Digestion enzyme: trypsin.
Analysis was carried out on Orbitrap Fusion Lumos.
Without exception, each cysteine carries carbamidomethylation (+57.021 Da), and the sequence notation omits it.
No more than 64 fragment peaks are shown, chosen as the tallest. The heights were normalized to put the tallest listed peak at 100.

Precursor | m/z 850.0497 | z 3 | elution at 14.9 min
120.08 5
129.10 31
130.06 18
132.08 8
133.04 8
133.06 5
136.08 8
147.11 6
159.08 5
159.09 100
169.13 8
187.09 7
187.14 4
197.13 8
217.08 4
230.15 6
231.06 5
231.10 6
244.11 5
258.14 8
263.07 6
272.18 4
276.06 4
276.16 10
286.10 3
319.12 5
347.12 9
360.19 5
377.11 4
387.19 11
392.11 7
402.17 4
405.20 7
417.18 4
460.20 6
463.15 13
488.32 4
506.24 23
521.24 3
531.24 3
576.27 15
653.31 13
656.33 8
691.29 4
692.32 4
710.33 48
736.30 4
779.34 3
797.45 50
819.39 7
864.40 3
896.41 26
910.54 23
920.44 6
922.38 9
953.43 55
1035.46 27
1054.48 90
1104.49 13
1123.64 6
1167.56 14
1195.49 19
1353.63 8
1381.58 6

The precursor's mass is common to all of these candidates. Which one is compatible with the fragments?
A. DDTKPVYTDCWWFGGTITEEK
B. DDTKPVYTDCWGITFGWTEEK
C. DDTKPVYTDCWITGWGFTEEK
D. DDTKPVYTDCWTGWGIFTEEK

DDTKPVYTDCWITGWGFTEEK (C).

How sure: 99%
Peak assignments: y1 (147.11) | y2 (276.16) | y3 (405.20) | y4 (506.24) | y5 (653.31) | y6 (710.33) | y7 (896.41) | y8 (953.43) | y9 (1054.48) | y10 (1167.56) | y11 (1353.63) | b2 (231.06) | b4 (460.20) | b6 (656.33) | b7 (819.39) | b8 (920.44) | b9 (1035.46) | b10 (1195.49) | b11 (1381.58) | b11^2 (691.29) | y1-H2O (129.10) | y2-H2O (258.14) | y3-H2O (387.19) | y6-H2O (692.32) | int TG (159.08) | int PV-CO (169.13) | int PV (197.13) | int DT (217.08) | int TK (230.15) | int TE (231.10) | int GW (244.11) | int DC (276.06) | int CW-CO (319.12) | int CW (347.12) | int PVY (360.19) | int TDC (377.11) | int TGWG (402.17) | int PVYTD (576.27) | Imm-F (120.08) | Imm-C(cam) (133.04) | Imm-Y (136.08) | Imm-W (159.09)
Likely interfering peptide: DM[Oxidation]EALNVLPPDVLTR/2 at m/z 849.94, with b2 (263.07) | b3 (392.11) | b4 (463.15) | y4 (488.32) | y7 (797.45) | y8 (910.54) | y10 (1123.64)